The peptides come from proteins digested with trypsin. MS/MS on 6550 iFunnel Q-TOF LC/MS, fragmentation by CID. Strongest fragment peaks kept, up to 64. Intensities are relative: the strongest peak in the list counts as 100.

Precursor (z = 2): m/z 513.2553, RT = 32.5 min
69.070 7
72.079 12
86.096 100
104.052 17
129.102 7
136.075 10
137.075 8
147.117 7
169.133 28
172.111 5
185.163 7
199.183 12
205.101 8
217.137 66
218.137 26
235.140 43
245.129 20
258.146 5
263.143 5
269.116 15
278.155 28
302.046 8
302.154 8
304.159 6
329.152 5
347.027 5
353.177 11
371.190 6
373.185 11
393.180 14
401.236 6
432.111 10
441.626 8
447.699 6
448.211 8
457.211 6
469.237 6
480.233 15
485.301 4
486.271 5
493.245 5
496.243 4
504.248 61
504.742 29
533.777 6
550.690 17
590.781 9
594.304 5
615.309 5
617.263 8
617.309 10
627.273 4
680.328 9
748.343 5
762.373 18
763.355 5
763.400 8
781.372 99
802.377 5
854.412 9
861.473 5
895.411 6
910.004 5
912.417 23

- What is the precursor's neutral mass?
  Neutral mass = 2 × (m/z − 1.00728) = 1024.496 Da.

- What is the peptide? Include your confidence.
  IMTSTVDMK, probability 98%

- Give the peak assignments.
  86.096 imm L/I, 781.372 y7+, 217.137 a2+, 504.248 precursor-H2O++, 504.742 precursor-NH3++, 278.155 y2+, 912.417 y8+, 245.129 b2+, 104.052 imm M, 393.180 y3+, 72.079 imm V, 680.328 y6+, 129.102 y1-H2O+, 447.699 y8-H2O++, 748.343 b7+, 615.309 b6-H2O+, 763.355 y7-H2O+